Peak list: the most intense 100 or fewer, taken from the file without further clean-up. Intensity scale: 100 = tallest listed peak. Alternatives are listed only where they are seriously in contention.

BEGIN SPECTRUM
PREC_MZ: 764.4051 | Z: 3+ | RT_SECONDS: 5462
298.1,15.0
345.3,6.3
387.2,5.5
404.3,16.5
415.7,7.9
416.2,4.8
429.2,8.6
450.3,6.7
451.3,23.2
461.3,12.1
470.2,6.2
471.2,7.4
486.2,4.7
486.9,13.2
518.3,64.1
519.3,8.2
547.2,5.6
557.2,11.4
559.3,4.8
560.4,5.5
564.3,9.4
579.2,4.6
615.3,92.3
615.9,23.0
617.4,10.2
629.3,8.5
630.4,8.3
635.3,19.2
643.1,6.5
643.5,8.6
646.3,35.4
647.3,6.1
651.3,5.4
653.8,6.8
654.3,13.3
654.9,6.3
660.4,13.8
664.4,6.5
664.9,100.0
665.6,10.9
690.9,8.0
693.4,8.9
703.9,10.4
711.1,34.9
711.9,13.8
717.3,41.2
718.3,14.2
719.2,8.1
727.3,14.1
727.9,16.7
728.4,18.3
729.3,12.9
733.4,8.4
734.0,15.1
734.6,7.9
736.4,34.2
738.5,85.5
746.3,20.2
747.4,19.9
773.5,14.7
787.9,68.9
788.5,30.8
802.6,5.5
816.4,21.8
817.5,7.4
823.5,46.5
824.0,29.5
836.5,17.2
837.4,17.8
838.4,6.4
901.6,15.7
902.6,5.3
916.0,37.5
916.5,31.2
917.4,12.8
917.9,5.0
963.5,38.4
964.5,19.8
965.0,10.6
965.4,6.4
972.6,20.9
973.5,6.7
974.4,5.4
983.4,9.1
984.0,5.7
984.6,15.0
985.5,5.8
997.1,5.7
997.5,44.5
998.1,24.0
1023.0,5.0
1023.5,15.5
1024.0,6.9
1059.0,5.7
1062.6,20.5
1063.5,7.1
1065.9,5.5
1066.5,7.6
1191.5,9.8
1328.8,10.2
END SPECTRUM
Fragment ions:
  664.9 b10++
  615.3 b9++
  738.5 b11++
  787.9 b12++
  518.3 y5
  823.5 b13++
  997.5 b16++
  717.3 y7
  963.5 y9
  916.0 b15++
  646.3 y6
  816.4 y8
  972.6 b7
  1062.6 y10
  964.5 y9 isotope
  901.6 b6
  298.1 y3
  773.5 b4
  718.3 y7 isotope
  660.4 y12++ or b3
  461.3 y4
  1328.8 b10
  1191.5 y11
  817.5 y8 isotope
  1063.5 y10 isotope
  973.5 b7 isotope
  647.3 y6 isotope
  547.2 b2
  802.6 a5
  651.3 y12-H2O++
  902.6 b6 isotope
Likeliest peptide: [TMTpro]-NQLLGAAQEVFVAQGYHAA (prob. 99%)
Modified residues: a TMTpro tag on the N-terminus; Elemental formula: C97[13C]7H160N26[15N]2O30; Precursor mass error: -4.2 ppm; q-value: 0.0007; Residues the ladder does not order: N1-Q2, G5-A6, H17-A19

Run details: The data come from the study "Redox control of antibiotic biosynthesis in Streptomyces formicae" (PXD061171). The sample analysed here came from Streptomyces formicae. Proteolysis: trypsin. The instrument in this experiment was Orbitrap Eclipse; ions were fragmented by CID. MS2 resolution: low (0.5 m/z tolerance).